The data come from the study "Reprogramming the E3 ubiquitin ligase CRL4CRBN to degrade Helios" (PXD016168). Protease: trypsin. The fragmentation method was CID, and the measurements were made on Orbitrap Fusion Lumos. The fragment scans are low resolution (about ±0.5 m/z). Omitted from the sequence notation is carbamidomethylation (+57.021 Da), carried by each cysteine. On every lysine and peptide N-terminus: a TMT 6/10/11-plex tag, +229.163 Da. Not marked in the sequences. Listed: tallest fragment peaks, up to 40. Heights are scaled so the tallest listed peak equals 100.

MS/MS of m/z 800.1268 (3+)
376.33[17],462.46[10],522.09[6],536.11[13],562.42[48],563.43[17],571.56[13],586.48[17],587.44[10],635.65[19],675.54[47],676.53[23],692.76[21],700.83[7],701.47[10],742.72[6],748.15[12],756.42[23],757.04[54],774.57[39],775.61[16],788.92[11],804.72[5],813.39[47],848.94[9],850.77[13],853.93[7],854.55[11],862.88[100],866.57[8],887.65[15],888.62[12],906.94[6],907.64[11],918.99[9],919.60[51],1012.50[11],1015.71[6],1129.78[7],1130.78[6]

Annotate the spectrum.
| m/z | ion |
|---|---|
| 376.33 | y1 |
| 462.46 | b7^2+ |
| 536.11 | b8^2+ |
| 562.42 | y2 |
| 563.43 | y2 isotope |
| 571.56 | b9^2+ |
| 635.65 | b10^2+ |
| 675.54 | y3 |
| 676.53 | y3 isotope |
| 692.76 | b11^2+ |
| 701.47 | a5 |
| 756.42 | b12^2+ |
| 774.57 | y4 |
| 775.61 | y4 isotope |
| 813.39 | b13^2+ |
| 862.88 | b14^2+ |
| 866.57 | b6 |
| 887.65 | y5 |
| 907.64 | y14^2+ |
| 918.99 | b15^2+ |
| 1015.71 | y6 |
| 1129.78 | y7 |

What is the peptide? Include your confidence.
- ELISGHGFAQNQLVIWK (firm, 99%)

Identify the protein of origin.
Cell division cycle protein 20 homolog (CDC20, Q12834), residues 413 to 429.

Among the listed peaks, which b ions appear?
b6, b7, b8, b9, b10, b11, b12, b13, b14 and b15.

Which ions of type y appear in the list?
y1, y2, y3, y4, y5, y6, y7 and y14.